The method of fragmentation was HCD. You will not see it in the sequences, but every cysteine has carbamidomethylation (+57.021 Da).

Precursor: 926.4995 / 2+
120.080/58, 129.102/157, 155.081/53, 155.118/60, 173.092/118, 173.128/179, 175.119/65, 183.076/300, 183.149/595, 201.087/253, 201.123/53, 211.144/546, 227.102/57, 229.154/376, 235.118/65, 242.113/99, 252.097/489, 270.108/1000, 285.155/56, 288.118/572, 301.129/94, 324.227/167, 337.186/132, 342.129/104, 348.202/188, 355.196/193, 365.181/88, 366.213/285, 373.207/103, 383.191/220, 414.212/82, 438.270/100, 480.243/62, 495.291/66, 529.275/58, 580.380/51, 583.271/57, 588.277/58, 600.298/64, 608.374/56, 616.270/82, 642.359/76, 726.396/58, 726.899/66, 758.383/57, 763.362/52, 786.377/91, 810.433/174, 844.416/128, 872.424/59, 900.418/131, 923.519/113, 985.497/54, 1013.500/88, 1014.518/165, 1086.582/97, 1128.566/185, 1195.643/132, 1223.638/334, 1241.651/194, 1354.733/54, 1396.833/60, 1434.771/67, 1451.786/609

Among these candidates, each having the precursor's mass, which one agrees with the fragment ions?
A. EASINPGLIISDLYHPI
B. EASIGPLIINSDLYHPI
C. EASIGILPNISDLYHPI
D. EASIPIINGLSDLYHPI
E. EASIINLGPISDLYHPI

D - EASIPIINGLSDLYHPI. The counts of b and y ions that match are 9 for A, 9 for B, 9 for C, 13 for D and 9 for E.

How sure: 99%
Labelled peaks:
- 173.092: a2
- 173.128: int. SI-CO
- 183.076: b2-H2O
- 201.087: b2
- 201.123: int. SI
- 211.144: y2-H2O
- 229.154: y2
- 235.118: int. HP
- 270.108: b3-H2O
- 285.155: int. ING
- 288.118: b3
- 301.129: int. YH
- 324.227: int. IPI
- 348.202: y3-H2O
- 366.213: y3
- 383.191: b4-H2O
- 414.212: int. LYH
- 438.270: int. PIIN
- 480.243: b5-H2O
- 495.291: int. PIING
- 529.275: y4
- 608.374: int. PIINGL
- 642.359: y5
- 726.396: y13^2
- 726.899: y13^2 iso1
- 844.416: y7
- 1014.518: y9
- 1128.566: y10
- 1223.638: y11-H2O
- 1241.651: y11
- 1354.733: y12
- 1434.771: y13-NH3
- 1451.786: y13